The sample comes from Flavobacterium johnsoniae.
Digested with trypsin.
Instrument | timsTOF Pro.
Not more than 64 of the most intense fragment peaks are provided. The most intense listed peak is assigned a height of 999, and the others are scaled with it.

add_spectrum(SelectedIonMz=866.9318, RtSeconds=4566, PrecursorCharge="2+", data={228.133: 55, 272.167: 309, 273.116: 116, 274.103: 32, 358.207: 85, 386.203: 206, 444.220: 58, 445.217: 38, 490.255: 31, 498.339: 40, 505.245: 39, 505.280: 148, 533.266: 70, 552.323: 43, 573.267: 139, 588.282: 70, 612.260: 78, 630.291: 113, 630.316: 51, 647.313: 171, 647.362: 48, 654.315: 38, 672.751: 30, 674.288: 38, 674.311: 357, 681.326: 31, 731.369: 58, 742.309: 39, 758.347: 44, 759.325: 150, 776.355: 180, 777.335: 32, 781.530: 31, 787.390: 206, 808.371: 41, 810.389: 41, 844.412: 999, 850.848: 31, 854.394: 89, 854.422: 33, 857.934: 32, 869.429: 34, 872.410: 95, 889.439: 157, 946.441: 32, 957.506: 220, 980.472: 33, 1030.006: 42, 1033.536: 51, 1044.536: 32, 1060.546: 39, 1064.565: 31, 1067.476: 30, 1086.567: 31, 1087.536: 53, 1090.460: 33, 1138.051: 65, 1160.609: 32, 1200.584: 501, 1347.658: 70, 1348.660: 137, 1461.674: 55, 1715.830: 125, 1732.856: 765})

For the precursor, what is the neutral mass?
M = (m/z − 1.00728) × 2 = 1731.849 Da.

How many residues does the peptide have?
Its length is 16 residues.

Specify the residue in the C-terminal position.
Arginine, i.e. R.

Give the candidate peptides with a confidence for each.
ASNLFNEIGLTEGDPR (confidence 99%)

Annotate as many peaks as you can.
ion	m/z
y2	272.17
y4	444.22
y5	573.27
y6	674.31
y7	787.39
y8	844.41
y9	957.51
y11	1200.58
y12	1347.66
b3	273.12
b4	386.20
b5	533.27
b6	647.31
b7	776.36
b8	889.44
b11	1160.61
b14	1461.67
b6-NH3	630.29
b7-H2O	758.35
b7-NH3	759.33
b8-NH3	872.41
a4	358.21
a5	505.28
prec-H2O++	857.93
prec	1732.86
internal NL	228.13

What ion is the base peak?
m/z 844.412 is assigned as y8, that is, the last 8 residues (GLTEGDPR), charge 1+.

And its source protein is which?
TonB-dependent receptor (BKM63_07250, A0A1J7BVF0), residues 836 to 851 (shared; other genes: 1).

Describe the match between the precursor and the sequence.
The computed m/z is 866.9287; the error is therefore +3.6 ppm.

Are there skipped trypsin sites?
Missed sites: 0.